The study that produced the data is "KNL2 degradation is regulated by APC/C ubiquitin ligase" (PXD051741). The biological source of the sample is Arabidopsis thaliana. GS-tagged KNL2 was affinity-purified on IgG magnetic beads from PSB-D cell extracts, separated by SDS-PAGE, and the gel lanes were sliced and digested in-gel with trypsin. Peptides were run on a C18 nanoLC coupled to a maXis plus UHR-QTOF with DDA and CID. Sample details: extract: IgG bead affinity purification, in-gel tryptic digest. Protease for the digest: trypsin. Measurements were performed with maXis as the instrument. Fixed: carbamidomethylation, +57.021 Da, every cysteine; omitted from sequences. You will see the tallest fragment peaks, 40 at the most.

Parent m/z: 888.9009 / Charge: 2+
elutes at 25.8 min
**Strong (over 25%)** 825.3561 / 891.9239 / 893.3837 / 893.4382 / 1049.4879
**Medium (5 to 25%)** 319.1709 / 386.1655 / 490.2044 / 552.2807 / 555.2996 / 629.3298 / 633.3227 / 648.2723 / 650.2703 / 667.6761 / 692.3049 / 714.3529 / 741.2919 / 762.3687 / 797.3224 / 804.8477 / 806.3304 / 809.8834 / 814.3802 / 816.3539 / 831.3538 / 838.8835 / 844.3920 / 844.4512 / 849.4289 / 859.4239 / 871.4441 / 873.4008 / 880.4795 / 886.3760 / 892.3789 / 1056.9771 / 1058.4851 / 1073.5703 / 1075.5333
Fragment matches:
319.17 → y3 +SGR
762.37 → y8
1049.49 → y11 +GET
Match: EGDALQNGETGEASVSGR
P(correct): 0.60
Measured neutral mass: 1775.787 Da